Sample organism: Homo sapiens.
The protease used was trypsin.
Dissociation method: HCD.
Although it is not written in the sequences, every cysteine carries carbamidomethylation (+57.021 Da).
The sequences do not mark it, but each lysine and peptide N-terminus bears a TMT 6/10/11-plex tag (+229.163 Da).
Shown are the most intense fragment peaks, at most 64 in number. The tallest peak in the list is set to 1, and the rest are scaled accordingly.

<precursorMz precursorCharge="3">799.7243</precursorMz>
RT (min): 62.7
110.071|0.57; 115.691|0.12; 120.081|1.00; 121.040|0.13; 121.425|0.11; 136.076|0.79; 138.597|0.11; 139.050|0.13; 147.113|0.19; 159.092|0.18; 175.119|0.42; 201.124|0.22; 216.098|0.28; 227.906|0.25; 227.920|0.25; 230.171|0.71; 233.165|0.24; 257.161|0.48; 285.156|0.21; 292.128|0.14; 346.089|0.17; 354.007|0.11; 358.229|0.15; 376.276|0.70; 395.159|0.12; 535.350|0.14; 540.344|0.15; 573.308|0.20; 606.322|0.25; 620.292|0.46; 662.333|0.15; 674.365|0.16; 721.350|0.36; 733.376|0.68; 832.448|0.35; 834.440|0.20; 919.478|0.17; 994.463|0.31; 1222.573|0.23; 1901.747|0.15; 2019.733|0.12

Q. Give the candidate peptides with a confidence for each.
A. MGSDLVSQQDICIDSASSVR 99%

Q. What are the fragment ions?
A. 175.119 -> y1, 606.322 -> y6, 721.350 -> y7, 834.440 -> y8, 994.463 -> y9, 1222.573 -> y11, 620.292 -> b4, 733.376 -> b5, 832.448 -> b6, 919.478 -> b7, 257.161 -> y2-NH3, 230.171 -> tag ion

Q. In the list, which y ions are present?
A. y1, y6, y7, y8, y9 and y11.

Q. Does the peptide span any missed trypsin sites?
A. The peptide contains none.